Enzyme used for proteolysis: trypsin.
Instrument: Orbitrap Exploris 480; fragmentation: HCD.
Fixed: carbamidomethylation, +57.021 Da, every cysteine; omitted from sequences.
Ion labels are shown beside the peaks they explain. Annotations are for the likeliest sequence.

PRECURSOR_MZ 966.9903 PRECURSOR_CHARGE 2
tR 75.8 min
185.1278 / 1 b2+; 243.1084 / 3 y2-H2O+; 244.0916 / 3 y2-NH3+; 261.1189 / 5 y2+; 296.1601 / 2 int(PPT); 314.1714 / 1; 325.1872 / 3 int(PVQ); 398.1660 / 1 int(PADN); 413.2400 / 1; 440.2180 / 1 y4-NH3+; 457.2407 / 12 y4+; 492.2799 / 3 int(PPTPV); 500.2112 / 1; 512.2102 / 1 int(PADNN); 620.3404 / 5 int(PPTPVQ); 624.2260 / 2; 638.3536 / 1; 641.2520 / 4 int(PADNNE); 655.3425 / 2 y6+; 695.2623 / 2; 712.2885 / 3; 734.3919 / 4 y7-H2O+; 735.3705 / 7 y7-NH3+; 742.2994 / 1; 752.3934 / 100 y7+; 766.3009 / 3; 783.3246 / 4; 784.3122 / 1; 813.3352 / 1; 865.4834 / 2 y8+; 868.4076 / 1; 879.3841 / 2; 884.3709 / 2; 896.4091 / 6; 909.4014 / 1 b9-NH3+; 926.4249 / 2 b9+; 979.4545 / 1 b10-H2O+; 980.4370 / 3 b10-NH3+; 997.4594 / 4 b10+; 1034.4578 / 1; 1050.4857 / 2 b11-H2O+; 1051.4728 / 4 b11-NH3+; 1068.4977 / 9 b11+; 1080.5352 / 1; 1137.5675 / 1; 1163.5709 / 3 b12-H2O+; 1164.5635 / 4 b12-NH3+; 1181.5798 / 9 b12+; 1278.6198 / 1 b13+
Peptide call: AITPADNNEAAIPPTPVQN [fairly confident, 90%]
PTMs: none | Chemical formula: C83H133N23O30 | Theoretical neutral mass: 1931.9589 Da | Matched intensity: 85% | Bond coverage: 8 of 18 | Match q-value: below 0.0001 | Neutral mass: 1931.966 Da